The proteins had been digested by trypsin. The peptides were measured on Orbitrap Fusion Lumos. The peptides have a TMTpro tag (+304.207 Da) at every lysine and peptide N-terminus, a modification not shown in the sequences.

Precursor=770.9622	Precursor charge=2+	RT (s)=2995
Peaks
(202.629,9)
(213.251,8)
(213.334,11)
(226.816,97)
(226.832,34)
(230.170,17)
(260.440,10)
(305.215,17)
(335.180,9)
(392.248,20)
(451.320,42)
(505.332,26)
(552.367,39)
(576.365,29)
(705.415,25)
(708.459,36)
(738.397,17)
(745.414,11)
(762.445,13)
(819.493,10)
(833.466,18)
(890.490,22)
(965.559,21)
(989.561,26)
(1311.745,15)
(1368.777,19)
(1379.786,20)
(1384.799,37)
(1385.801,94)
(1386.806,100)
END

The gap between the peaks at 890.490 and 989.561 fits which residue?
Gap: 99.071 | Match: valine (V) | Residue mass: 99.068

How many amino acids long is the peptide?
Number of residues: 9.

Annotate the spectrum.
305.22 whole tag, 392.25 b1, 451.32 y1, 505.33 b2, 552.37 y2, 576.37 b3, 705.42 b4, 708.46 y4, 762.45 precursor-17^2, 819.49 y5-17, 833.47 b5, 890.49 b6, 965.56 y6, 989.56 b7

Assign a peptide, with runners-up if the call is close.
1. SLAEQGVTK 99%

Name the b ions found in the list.
b1, b2, b3, b4, b5, b6 and b7.